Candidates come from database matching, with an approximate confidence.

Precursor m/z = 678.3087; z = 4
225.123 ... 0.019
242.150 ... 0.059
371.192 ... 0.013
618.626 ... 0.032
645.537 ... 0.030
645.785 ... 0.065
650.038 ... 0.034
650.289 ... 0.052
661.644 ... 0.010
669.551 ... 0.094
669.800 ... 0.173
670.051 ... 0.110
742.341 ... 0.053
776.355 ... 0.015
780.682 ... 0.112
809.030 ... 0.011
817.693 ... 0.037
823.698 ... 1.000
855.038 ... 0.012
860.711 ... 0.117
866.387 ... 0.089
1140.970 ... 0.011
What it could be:
1) LQEDNQELRDLC[Carbamidomethyl]C[Carbamidomethyl]FLDDDRQK, highly likely
Chemical formula: C110H176N34O42S2; Bond coverage: 7 of 20; Protein match: Coiled-coil domain-containing protein 85A (Ccdc85a, Q5SP85); Protein positions: 93-113; Species: Mus musculus
Peak annotations: 776.355 is y6; 618.626 is y14(3+); 661.644 is y15(3+); 742.341 is y17(3+); 780.682 is y18(3+); 823.698 is y19(3+); 866.387 is y20(3+); 650.038 is y20(4+); 242.150 is b2; 371.192 is b3; 225.123 is b2-17; 650.289 is y20(4+) M+1

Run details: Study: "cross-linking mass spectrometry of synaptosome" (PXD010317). Sample origin: Mus musculus. Conditions of this sample: run type: fraction series; strain: C57BL/6; material: hippocampus; extract: synaptosome fraction; treatment: DSSO cross-linking; fraction: SCX fraction 17. enzyme=trypsin. MS/MS on LTQ Orbitrap Elite, fragmentation by CID.